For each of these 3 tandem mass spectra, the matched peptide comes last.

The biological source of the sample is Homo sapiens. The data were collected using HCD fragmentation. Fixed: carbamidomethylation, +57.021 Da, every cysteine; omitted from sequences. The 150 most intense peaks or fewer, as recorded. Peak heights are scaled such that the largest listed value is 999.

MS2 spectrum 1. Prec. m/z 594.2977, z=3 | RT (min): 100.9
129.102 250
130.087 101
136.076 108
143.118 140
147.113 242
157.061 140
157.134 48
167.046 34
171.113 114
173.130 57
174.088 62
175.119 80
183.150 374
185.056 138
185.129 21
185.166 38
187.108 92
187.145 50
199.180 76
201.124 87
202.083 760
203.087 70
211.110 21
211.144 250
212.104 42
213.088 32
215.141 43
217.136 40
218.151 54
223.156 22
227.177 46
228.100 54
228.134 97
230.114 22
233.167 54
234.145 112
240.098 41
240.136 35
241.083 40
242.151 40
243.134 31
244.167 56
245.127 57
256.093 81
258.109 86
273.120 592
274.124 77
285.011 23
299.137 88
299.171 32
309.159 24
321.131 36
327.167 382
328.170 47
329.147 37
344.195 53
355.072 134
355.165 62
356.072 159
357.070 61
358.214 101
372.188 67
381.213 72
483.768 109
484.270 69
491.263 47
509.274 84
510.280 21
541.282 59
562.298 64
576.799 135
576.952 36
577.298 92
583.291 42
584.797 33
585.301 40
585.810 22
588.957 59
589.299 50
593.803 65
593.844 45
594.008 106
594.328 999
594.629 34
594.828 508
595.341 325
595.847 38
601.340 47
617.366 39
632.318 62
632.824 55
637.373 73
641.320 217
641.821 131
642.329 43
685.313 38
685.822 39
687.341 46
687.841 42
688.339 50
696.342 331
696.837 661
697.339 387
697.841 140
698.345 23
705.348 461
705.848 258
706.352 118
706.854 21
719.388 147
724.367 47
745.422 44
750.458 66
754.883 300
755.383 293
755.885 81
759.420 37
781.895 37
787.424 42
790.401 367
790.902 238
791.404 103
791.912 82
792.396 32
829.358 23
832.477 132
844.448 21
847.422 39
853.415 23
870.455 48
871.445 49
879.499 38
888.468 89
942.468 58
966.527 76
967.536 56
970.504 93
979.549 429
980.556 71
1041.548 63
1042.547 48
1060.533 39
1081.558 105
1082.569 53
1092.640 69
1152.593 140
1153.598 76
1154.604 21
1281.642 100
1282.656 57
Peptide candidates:
1. SNAVQEADSELKQFSK - 0.99
Precursor mass error: +4.1 ppm | Share of listed intensity explained: 56% | Organism: Homo sapiens | Stretches of unproven order: none
Matched peaks: 147.113 y1 +K | 234.145 y2 +S | 381.213 y3 +F | 509.274 y4 +Q | 637.373 y5 +K | 750.458 y6 +L | 879.499 y7 +E | 966.527 y8 +S | 483.768 y8++ | 1081.558 y9 +D | 541.282 y9++ | 1152.593 y10 +A | 576.799 y10++ | 1281.642 y11 +E | 641.320 y11++ | 705.348 y12++ +Q | 754.883 y13++ +V | 790.401 y14++ +A | 847.422 y15++ +N | 202.083 b2 +SN | 273.120 b3 +A | 372.188 b4 +V | 129.102 y1-H2O | 130.087 y1-NH3 | 491.263 y4-H2O | 632.318 y11-H2O++ | 696.342 y12-H2O++ | 696.837 y12-NH3++ | 781.895 y14-NH3++ | 185.056 b2-NH3 | 256.093 b3-NH3 | 355.165 b4-NH3 | 174.088 a2 | 245.127 a3 | 344.195 a4 | 143.118 internal-AV-CO | 171.113 internal-AV | 215.141 internal-EL-CO | 228.134 internal-VQ | 230.114 internal-QE-CO | 240.098 internal-QE-H2O | 243.134 internal-EL | 258.109 internal-QE | 299.171 internal-AVQ | 329.147 internal-QEA | 203.087 b2 M+1 | 274.124 b3 M+1 | 484.270 y8++ M+1 | 510.280 y4 M+1 | 577.298 y10++ M+1 | 632.824 y11-H2O++ M+1 | 641.821 y11++ M+1 | 642.329 y11++ M+2 | 697.339 y12-NH3++ M+1 | 697.841 y12-NH3++ M+2 | 698.345 y12-NH3++ M+3 | 705.848 y12++ M+1 | 706.352 y12++ M+2 | 706.854 y12++ M+3 | 755.383 y13++ M+1 | 755.885 y13++ M+2 | 790.902 y14++ M+1 | 791.404 y14++ M+2 | 791.912 y14++ M+3 | 967.536 y8 M+1 | 1082.569 y9 M+1 | 1153.598 y10 M+1 | 1154.604 y10 M+2 | 1282.656 y11 M+1

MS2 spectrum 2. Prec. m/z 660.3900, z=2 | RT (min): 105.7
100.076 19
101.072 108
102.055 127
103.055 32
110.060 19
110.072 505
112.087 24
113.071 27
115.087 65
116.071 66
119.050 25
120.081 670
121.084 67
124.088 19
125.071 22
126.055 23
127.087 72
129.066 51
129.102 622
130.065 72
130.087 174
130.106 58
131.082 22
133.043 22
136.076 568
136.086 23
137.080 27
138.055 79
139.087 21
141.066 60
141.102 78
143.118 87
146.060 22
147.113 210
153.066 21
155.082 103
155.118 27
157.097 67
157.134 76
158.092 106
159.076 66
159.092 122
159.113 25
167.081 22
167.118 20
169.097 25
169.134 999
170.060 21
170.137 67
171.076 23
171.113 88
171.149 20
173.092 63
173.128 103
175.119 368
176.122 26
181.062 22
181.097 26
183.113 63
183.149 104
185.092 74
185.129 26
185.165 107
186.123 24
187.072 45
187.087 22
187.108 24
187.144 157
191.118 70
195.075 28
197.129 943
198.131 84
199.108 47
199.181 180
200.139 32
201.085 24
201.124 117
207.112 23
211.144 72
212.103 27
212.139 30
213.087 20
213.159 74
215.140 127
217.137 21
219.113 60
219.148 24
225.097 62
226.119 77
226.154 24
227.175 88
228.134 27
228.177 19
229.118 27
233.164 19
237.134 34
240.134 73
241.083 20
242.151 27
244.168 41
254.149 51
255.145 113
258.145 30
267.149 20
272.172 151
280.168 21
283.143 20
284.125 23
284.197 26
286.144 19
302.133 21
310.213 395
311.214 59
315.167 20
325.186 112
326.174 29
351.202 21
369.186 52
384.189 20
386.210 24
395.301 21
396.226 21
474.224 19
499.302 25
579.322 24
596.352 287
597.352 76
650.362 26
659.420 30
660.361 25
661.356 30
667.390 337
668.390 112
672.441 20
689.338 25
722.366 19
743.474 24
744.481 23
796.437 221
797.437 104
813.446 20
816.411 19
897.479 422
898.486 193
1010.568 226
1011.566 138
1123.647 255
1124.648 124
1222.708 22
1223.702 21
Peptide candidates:
1. PVLLTEAPLNPR - 0.99
Precursor mass error: +3.5 ppm | Share of listed intensity explained: 54% | Organism: Homo sapiens | Stretches of unproven order: L9-N10
Matched peaks: 175.119 y1 +R | 272.172 y2 +P | 499.302 y4 +LN | 596.352 y5 +P | 667.390 y6 +A | 796.437 y7 +E | 897.479 y8 +T | 1010.568 y9 +L | 1123.647 y10 +L | 1222.708 y11 +V | 197.129 b2 +PV | 310.213 b3 +L | 158.092 y1-NH3 | 255.145 y2-NH3 | 369.186 y3-NH3 | 579.322 y5-NH3 | 650.362 y6-NH3 | 169.134 a2 | 141.102 internal-AP-CO | 169.097 internal-AP | 173.092 internal-EA-CO | 183.149 internal-PL-CO | 185.165 internal-VL-CO | 187.144 internal-LT-CO | 199.181 internal-LL-CO | 200.139 internal-LN-CO | 201.085 internal-EA | 211.144 internal-PL | 212.103 internal-NP | 213.159 internal-VL | 215.140 internal-LT | 227.175 internal-LL | 228.134 internal-LN | 284.125 internal-TEA-H2O | 302.133 internal-TEA | 325.186 internal-PLN | 396.226 internal-APLN | 102.055 E immonium | 112.087 R-NH3 immonium | 170.137 a2 M+1 | 176.122 y1 M+1 | 198.131 b2 M+1 | 228.177 internal-LL M+1 | 311.214 b3 M+1 | 597.352 y5 M+1 | 668.390 y6 M+1 | 797.437 y7 M+1 | 898.486 y8 M+1 | 1011.566 y9 M+1 | 1124.648 y10 M+1 | 1223.702 y11 M+1

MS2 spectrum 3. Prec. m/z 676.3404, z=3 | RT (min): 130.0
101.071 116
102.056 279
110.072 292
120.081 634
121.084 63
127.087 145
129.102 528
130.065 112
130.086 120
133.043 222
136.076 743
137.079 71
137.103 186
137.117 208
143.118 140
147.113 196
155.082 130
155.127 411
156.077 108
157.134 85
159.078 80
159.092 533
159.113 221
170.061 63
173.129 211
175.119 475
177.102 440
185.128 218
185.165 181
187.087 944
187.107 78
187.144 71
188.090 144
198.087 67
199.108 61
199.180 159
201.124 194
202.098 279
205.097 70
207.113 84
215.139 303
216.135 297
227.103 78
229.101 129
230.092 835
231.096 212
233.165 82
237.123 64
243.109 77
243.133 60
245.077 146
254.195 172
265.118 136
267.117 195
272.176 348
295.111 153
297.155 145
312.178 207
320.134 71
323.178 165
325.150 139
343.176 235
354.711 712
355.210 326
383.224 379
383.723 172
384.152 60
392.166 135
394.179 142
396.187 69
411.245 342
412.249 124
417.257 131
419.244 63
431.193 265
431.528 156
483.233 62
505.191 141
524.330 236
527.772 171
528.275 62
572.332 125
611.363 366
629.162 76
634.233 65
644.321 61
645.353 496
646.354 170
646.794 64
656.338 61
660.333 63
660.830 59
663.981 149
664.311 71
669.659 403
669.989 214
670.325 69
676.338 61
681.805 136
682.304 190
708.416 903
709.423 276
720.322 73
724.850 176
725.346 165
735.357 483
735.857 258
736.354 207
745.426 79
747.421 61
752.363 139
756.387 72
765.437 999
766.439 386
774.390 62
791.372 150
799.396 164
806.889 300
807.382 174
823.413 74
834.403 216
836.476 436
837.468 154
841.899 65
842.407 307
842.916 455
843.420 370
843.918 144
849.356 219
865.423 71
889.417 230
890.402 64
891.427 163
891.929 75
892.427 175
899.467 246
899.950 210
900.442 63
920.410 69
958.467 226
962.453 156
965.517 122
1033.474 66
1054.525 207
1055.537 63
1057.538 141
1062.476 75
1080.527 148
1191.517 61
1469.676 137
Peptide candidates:
1. (+43.01)-WISKPEYDEAGPSIVHR - 0.99
Precursor mass error: +4.2 ppm | Share of listed intensity explained: 46% | Organism: Homo sapiens | Stretches of unproven order: P5-D8
Matched peaks: 175.119 y1 +R | 312.178 y2 +H | 411.245 y3 +V | 524.330 y4 +I | 611.363 y5 +S | 708.416 y6 +P | 354.711 y6++ | 765.437 y7 +G | 383.224 y7++ | 836.476 y8 +A | 965.517 y9 +E | 735.357 y13++ | 799.396 y14++ +K | 842.916 y15++ +S | 899.467 y16++ +I | 230.092 b1 +(+43.01)-W | 343.176 b2 +I | 1062.476 b8 | 1191.517 b9 +E | 747.421 y7-H2O | 834.403 y15-NH3++ | 202.098 a1 | 676.338 precursor+++ | 127.087 internal-GP-CO | 155.082 internal-GP | 173.129 internal-IS-CO | 199.108 internal-PE-CO | 201.124 internal-IS | 216.135 internal-SK | 227.103 internal-PE | 245.077 internal-DE | 505.191 internal-PEYD | 634.233 internal-PEYDE | 102.056 E immonium | 110.072 H immonium | 136.076 Y immonium | 159.092 W immonium | 137.079 Y immonium M+1 | 231.096 b1 M+1 | 355.210 y6++ M+1 | 383.723 y7++ M+1 | 412.249 y3 M+1 | 709.423 y6 M+1 | 735.857 y13++ M+1 | 736.354 y13++ M+2 | 766.439 y7 M+1 | 843.420 y15++ M+1 | 843.918 y15++ M+2